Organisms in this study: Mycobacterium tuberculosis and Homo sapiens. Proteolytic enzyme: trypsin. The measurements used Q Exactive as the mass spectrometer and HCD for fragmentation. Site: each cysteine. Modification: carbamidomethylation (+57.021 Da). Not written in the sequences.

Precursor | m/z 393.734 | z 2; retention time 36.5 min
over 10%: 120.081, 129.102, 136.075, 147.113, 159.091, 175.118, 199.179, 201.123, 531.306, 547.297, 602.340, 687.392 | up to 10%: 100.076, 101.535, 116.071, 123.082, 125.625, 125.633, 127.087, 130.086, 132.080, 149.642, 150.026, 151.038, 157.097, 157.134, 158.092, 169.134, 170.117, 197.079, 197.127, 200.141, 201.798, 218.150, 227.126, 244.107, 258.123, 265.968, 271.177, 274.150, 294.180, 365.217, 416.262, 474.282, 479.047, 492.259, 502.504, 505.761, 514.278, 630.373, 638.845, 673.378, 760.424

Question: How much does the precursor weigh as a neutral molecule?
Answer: 785.453 Da, calculated as (m/z − 1.00728) × 2.

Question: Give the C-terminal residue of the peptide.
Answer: Arginine [R].

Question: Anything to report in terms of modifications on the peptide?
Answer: None.

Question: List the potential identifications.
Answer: VGVGWLR [98%]

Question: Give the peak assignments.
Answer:
mz,ion
129.10,a2
157.10,b2
158.09,y1-NH3
159.09,W immonium
175.12,y1
271.18,y2-NH3
474.28,y3
514.28,y4-NH3
531.31,y4
630.37,y5
687.39,y6